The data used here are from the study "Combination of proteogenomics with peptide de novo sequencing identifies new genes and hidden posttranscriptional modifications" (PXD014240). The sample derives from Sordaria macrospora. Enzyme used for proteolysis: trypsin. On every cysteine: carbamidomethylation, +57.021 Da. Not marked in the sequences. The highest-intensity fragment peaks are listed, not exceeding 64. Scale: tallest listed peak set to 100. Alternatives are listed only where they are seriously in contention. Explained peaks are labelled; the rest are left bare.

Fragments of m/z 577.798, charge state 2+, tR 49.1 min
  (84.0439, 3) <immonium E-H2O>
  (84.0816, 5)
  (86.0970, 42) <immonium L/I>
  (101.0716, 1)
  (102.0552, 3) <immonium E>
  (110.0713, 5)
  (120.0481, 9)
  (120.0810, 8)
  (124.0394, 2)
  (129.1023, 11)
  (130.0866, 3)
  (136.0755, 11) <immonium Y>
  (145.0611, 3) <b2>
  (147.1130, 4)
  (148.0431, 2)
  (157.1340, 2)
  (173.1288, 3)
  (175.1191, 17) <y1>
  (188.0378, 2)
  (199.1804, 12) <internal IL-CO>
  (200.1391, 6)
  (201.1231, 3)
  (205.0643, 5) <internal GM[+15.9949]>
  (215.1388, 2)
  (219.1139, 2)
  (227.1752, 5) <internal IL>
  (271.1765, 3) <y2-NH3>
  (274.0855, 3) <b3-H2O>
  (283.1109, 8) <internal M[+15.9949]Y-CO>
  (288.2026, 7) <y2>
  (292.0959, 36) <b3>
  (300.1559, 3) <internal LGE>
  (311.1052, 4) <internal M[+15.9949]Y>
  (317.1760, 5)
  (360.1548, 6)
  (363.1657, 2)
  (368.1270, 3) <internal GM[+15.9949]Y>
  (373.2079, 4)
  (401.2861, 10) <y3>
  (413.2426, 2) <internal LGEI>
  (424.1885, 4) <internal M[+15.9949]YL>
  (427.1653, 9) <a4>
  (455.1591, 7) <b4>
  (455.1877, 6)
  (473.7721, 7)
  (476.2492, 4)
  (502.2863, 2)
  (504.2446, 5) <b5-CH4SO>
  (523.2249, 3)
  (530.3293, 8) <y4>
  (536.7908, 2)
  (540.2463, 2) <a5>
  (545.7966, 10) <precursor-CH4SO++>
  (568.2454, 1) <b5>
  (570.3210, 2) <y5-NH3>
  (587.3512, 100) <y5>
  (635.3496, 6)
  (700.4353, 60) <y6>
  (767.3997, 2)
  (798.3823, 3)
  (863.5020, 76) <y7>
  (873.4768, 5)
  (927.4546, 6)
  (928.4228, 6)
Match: SGM[+15.9949]YLGEILR (firm, 99%)
PTMs: oxidation on M3
Calculated monoisotopic mass: 1153.5801 Da
Matched intensity: 77%
Backbone bonds with an ion: 8 of 9
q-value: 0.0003
From protein: glucokinase (SMACR_01265, A0A8S8ZXR2)
Protein's organism: Sordaria macrospora
Precursor neutral mass: 1153.581 Da
Termini: one end was not made by the enzyme